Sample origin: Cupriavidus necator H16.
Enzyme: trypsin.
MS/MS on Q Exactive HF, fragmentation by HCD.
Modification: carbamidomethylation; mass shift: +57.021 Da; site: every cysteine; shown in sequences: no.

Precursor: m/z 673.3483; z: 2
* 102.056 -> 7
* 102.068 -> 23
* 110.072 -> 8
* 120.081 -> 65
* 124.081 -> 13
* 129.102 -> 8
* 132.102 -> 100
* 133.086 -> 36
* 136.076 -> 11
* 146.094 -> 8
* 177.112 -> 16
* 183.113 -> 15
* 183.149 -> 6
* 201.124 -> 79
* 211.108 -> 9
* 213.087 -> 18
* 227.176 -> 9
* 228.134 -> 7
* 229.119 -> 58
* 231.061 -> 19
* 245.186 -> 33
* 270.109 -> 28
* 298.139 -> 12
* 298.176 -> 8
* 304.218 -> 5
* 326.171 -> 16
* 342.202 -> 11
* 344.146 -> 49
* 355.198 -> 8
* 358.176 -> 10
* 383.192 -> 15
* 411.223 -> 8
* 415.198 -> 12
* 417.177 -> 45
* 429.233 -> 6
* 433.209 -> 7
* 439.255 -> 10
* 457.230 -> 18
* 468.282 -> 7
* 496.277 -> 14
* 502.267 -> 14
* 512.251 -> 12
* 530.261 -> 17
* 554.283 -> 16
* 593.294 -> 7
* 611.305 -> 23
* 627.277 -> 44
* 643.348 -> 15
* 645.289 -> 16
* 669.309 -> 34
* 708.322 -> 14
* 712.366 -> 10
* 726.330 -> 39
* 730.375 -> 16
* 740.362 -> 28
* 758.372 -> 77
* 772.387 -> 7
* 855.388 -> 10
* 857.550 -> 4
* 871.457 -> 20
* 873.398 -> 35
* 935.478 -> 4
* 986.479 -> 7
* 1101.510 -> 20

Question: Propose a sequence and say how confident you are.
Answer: EVFGPDLLDDLL, 99%

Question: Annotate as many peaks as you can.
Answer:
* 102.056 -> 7 a_1
* 102.068 -> 23 ?
* 110.072 -> 8 ?
* 120.081 -> 65 immonium F
* 124.081 -> 13 ?
* 129.102 -> 8 ?
* 132.102 -> 100 y_1
* 133.086 -> 36 ?
* 136.076 -> 11 ?
* 146.094 -> 8 ?
* 177.112 -> 16 ?
* 183.113 -> 15 ?
* 183.149 -> 6 ?
* 201.124 -> 79 a_2
* 211.108 -> 9 b_2-18
* 213.087 -> 18 int PD
* 227.176 -> 9 y_2-18
* 228.134 -> 7 ?
* 229.119 -> 58 b_2
* 231.061 -> 19 int DD
* 245.186 -> 33 y_2
* 270.109 -> 28 int GPD
* 298.139 -> 12 ?
* 298.176 -> 8 ?
* 304.218 -> 5 ?
* 326.171 -> 16 int PDL
* 342.202 -> 11 y_3-18
* 344.146 -> 49 int LDD
* 355.198 -> 8 ?
* 358.176 -> 10 b_3-18
* 383.192 -> 15 int GPDL
* 411.223 -> 8 ?
* 415.198 -> 12 b_4-18
* 417.177 -> 45 int FGPD
* 429.233 -> 6 ?
* 433.209 -> 7 b_4
* 439.255 -> 10 int PDLL
* 457.230 -> 18 y_4-18
* 468.282 -> 7 ?
* 496.277 -> 14 ?
* 502.267 -> 14 a_5
* 512.251 -> 12 b_5-18
* 530.261 -> 17 b_5
* 554.283 -> 16 int PDLLD
* 593.294 -> 7 ?
* 611.305 -> 23 ?
* 627.277 -> 44 b_6-18
* 643.348 -> 15 ?
* 645.289 -> 16 b_6
* 669.309 -> 34 int PDLLDD
* 708.322 -> 14 ?
* 712.366 -> 10 ?
* 726.330 -> 39 ?
* 730.375 -> 16 a_7
* 740.362 -> 28 b_7-18
* 758.372 -> 77 b_7
* 772.387 -> 7 ?
* 855.388 -> 10 ?
* 857.550 -> 4 ?
* 871.457 -> 20 b_8
* 873.398 -> 35 ?
* 935.478 -> 4 ?
* 986.479 -> 7 b_9
* 1101.510 -> 20 b_10

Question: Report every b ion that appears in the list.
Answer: b2, b4, b5, b6, b7, b8, b9 and b10.

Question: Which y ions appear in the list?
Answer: y1 and y2.

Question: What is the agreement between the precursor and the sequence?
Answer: Taking 673.3479 as the calculated m/z, the error equals +0.6 ppm.